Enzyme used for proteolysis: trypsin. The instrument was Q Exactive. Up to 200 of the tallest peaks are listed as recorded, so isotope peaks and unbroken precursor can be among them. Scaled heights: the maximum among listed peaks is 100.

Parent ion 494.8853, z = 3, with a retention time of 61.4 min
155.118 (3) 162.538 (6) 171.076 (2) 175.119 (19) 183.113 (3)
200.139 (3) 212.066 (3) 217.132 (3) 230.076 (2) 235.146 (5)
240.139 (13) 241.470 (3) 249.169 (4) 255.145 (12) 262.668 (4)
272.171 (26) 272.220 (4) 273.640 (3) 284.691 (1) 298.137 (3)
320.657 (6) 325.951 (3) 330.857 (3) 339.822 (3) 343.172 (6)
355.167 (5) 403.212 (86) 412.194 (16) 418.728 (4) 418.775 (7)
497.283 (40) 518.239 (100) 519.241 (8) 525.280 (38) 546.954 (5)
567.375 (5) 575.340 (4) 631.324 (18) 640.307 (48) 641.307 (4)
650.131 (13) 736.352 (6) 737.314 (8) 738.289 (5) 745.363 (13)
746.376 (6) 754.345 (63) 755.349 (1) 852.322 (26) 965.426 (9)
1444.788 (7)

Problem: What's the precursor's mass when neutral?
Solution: Neutral mass: 1481.634 Da; formula: (m/z − 1.00728) × 3.

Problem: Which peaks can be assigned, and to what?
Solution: 518.239 = y4, 403.212 = y3, 754.345 = b7-H3PO4, 640.307 = b6-H3PO4, 525.280 = b5-H3PO4, 272.171 = y2, 852.322 = b7, 175.119 = y1, 631.324 = y5, 412.194 = b4-H3PO4, 745.363 = y6, 255.145 = y2-NH3, 519.241 = y4 13C, 343.172 = b3, 320.657 = b6-H3PO4 2+, 738.289 = b6, 641.307 = b6-H3PO4 13C, 230.076 = int. DN, 755.349 = b7-H3PO4 13C

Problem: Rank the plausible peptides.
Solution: RGES[+79.9663]LDNLDMPR [99%]